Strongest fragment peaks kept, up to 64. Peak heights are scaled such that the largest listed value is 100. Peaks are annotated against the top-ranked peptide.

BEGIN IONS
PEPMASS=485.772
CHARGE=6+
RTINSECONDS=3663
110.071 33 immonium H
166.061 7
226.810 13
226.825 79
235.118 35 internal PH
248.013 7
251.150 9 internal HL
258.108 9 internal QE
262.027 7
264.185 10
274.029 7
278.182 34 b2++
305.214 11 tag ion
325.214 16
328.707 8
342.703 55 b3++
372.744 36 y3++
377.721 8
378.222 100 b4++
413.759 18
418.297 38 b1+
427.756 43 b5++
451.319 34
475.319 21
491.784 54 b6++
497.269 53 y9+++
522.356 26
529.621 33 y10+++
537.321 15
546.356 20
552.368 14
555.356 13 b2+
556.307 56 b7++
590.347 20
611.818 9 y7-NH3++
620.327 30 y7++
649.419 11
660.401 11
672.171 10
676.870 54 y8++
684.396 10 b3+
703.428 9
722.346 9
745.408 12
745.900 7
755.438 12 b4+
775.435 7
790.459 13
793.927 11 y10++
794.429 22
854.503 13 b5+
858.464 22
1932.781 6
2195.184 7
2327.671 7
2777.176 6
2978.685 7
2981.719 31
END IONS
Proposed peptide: [+304.2071]-LHEAVQEIVPHLNEHDHK[+304.2071]R
Estimated probability: 99%
Other contenders: none found
PTMs: a TMTpro tag on the N-terminus and a TMTpro tag on K18
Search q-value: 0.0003
Neutral mass: 2908.588 Da
Residues the ladder does not order: I8-V9, N13-D16, H17-R19

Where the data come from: The sample was digested using trypsin. Mass spectrometer used: Orbitrap Fusion Lumos.